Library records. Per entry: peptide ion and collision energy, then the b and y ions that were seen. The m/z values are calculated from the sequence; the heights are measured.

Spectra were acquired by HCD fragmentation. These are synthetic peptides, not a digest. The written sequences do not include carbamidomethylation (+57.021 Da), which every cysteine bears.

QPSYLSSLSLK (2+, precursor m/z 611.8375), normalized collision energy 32
147.113 / 297 y1; 226.119 / 39 b2; 260.197 / 194 y2; 347.229 / 247 y3; 460.313 / 75 y4; 547.345 / 175 y5; 547.808 / 57 y10^2; 634.377 / 953 y6;
747.461 / 999 y7; 763.362 / 32 b7; 910.524 / 128 y8; 997.556 / 299 y9; 1076.562 / 12 b10; 1094.609 / 31 y10

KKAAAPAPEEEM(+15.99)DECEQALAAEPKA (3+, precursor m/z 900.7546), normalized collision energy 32
129.102 / 412 b2^2; 218.150 / 168 y2; 257.197 / 76 b2; 284.184 / 8 b6^2; 315.203 / 999 y3; 319.703 / 13 b7^2; 328.234 / 74 b3; 368.229 / 22 b8^2;
399.271 / 88 b4; 432.751 / 19 b9^2; 444.245 / 113 y4; 470.309 / 325 b5; 497.272 / 42 b10^2; 515.282 / 189 y5; 561.793 / 61 b11^2; 567.361 / 39 b6;
586.320 / 326 y6; 594.290 / 8 y11^2; 635.311 / 36 b12^2; 638.398 / 310 b7; 692.824 / 71 b13^2; 699.404 / 156 y7; 735.451 / 8 b8; 757.346 / 47 b14^2;
770.441 / 160 y8; 837.361 / 34 b15^2; 864.494 / 61 b9; 898.499 / 81 y9; 965.911 / 23 b17^2; 993.536 / 36 b10; 1001.430 / 36 b18^2; 1027.542 / 80 y10;
1031.933 / 20 y18^2; 1057.972 / 26 b19^2; 1093.491 / 18 b20^2; 1115.978 / 10 y20^2; 1122.579 / 48 b11; 1187.573 / 68 y11; 1193.531 / 12 b22^2; 1316.615 / 28 y12;
1431.642 / 21 y13

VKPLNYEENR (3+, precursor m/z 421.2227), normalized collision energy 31
175.119 / 289 y1; 228.171 / 147 b2; 276.679 / 21 b5^2; 289.162 / 456 y2; 355.659 / 66 y5^2; 418.204 / 999 y3; 438.307 / 26 b4; 469.222 / 33 y7^2;
517.749 / 143 y8^2; 547.247 / 830 y4; 552.350 / 78 b5; 581.796 / 263 y9^2; 710.310 / 402 y5; 715.414 / 33 b6; 824.353 / 181 y6; 937.437 / 83 y7;
1034.490 / 53 y8

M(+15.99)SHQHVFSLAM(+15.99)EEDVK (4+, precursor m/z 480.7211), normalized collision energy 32
147.113 / 602 y1; 246.181 / 842 y2; 319.129 / 149 b5^2; 361.208 / 171 y3; 368.663 / 386 b6^2; 442.198 / 196 b7^2; 485.714 / 999 b8^2; 490.251 / 246 y4;
500.192 / 97 b4; 519.245 / 107 y9^2; 542.256 / 311 b9^2; 577.774 / 334 b10^2; 619.293 / 647 y5; 637.251 / 273 b5; 736.320 / 168 b6; 766.329 / 206 y6

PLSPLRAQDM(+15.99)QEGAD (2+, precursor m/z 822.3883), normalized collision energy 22
134.045 / 5 y1; 205.082 / 8 y2; 211.144 / 115 b2; 262.103 / 11 y3; 298.176 / 240 b3; 391.146 / 88 y4; 508.313 / 28 b5; 519.205 / 67 y5;
627.319 / 73 b11^2; 664.414 / 59 b6; 666.240 / 124 y6; 673.804 / 118 y12^2; 691.840 / 636 b12^2; 717.320 / 293 y13^2; 720.351 / 272 b13^2; 735.451 / 41 b7;
755.870 / 999 b14^2; 773.862 / 27 y14^2; 781.267 / 73 y7; 863.510 / 119 b8; 909.325 / 19 y8; 978.537 / 144 b9; 980.363 / 39 y9; 1125.572 / 67 b10;
1136.464 / 32 y10; 1253.631 / 82 b11; 1346.600 / 142 y12; 1382.673 / 12 b12; 1433.633 / 99 y13

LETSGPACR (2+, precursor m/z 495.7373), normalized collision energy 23
175.119 / 25 y1; 243.134 / 813 b2; 344.182 / 143 b3; 374.674 / 226 y7^2; 431.214 / 43 b4; 439.195 / 58 y8^2; 488.235 / 71 b5; 503.239 / 208 y4;
560.261 / 276 y5; 647.293 / 299 y6; 748.341 / 999 y7; 877.383 / 76 y8